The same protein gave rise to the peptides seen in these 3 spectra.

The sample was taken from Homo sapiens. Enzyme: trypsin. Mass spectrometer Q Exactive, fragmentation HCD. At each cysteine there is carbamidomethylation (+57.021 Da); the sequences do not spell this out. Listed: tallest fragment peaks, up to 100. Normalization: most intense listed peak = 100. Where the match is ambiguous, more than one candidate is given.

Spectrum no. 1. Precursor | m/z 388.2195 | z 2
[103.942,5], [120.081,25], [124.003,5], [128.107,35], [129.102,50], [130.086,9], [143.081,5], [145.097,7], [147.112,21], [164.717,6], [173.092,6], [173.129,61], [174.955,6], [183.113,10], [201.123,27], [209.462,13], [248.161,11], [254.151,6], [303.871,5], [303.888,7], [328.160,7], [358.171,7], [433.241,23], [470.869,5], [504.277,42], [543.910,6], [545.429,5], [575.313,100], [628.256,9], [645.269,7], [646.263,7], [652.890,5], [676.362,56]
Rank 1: VTAAGQTK
Reliability: high
Peak identities:
y6	575.313
a2	173.129
y7	676.362
y1-H2O	129.102
y5	504.277
b2	201.123
y4	433.241
y1	147.112
y2	248.161
b2-H2O	183.113
y1-NH3	130.086
internal TA-CO	145.097
internal AGQT	358.171
internal AAGQ	328.160
b3-H2O	254.151
internal TA	173.092
internal AA	143.081

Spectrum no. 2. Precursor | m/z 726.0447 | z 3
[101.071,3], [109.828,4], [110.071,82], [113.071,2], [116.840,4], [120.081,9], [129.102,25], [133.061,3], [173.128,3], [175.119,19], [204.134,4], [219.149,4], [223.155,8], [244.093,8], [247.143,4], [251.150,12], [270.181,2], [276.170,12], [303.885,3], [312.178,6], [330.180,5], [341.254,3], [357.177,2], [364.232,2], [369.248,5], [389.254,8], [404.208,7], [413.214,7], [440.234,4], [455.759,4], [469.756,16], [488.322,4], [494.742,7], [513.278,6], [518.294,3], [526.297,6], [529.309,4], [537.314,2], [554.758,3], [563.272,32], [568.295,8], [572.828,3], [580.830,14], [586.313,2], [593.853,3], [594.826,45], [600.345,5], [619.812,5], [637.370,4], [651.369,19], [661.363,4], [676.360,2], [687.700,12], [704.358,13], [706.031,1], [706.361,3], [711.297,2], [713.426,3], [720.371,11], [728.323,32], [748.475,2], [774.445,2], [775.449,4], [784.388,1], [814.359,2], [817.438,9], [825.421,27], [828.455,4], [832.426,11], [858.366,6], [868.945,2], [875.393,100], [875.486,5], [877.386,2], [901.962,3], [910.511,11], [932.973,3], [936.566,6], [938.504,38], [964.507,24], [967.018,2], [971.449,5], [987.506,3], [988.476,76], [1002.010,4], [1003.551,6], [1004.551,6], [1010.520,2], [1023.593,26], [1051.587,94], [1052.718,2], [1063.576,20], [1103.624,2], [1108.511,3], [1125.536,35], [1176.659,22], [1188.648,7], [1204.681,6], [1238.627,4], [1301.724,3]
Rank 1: DQLRPSQLLHLFCQQHR
Reliability: high
Peak identities:
y6	875.393
b9	1051.587
imm. H	110.071
y7	988.476
b10²⁺	594.826
b8	938.504
y8	1125.536
y5	728.323
y8²⁺	563.272
b7	825.421
a9	1023.593
b11²⁺	651.369
y1	175.119
b8²⁺	469.756
internal LH	251.150
y16³⁺	687.700
y13²⁺	832.426
precursor-NH3³⁺	720.371
a8	910.511
imm. F	120.081
y4	568.295
b2	244.093
internal LH-CO	223.155
b7-H2O²⁺	404.208
b10	1188.648
y7²⁺	494.742
b7²⁺	413.214
b4	513.278
y2	312.178
b9²⁺	526.297
y6-NH3	858.366
y7-NH3	971.449
y9²⁺	619.812
y9	1238.627
y3	440.234
y14-NH3²⁺	901.962
b15²⁺	932.973
y8-NH3²⁺	554.758
b11	1301.724
y8-NH3	1108.511
imm. Q	101.071
y15²⁺	967.018
y5-NH3	711.297
internal LLH	364.232
b10-NH3²⁺	586.313
b14²⁺	868.945
b3	357.177
y10²⁺	676.360
Further peaks fit a co-eluting peptide: EHINLGCDM[+15.9949]DFDIAGPSIR [z=3] - y5 529.309, y6 600.345, y7 713.426, y8 828.455

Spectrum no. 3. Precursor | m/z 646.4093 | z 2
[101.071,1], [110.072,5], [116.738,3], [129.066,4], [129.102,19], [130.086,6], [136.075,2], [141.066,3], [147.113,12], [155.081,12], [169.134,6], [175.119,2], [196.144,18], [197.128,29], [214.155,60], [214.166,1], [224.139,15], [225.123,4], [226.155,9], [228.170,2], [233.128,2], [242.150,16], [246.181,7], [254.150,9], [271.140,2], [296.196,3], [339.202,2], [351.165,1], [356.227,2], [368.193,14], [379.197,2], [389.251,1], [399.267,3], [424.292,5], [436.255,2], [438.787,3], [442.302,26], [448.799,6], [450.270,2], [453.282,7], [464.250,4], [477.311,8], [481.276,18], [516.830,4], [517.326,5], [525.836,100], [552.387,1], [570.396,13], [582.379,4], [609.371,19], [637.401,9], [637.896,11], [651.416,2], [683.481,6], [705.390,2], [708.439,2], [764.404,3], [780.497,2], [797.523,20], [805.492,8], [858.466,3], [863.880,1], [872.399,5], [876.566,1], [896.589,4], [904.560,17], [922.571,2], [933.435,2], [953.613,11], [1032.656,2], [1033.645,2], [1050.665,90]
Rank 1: QLPGVNIKPVVK
Reliability: high
Peak identities:
y10²⁺	525.836
y10	1050.665
a2	214.155
internal PV	197.128
y4	442.302
y7	797.523
internal PGVNIK	609.371
y1-H2O	129.102
internal PGVNI	481.276
b2	242.150
b2-H2O	224.139
internal PGVN	368.193
y5	570.396
internal PG	155.081
y1	147.113
precursor-NH3²⁺	637.896
y9	953.613
precursor-H2O²⁺	637.401
internal KP	226.155
internal PGV	254.150
y9²⁺	477.311
y2	246.181
internal NIKP	453.282
internal PV-CO	169.134
y6	683.481
y1-NH3	130.086
y8²⁺	448.799
y4-H2O	424.292
y10-NH3²⁺	517.326
y8	896.589
y11²⁺	582.379
b2-NH3	225.123
internal PVV	296.196
y7²⁺	399.267
b4-NH3	379.197
b3	339.202
y7-NH3	780.497
b7-NH3	705.390
internal GVN	271.140
y10-NH3	1033.645
internal NIK	356.227
y2-H2O	228.170
a1	101.071

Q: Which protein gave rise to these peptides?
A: Dysferlin (DYSF, O75923).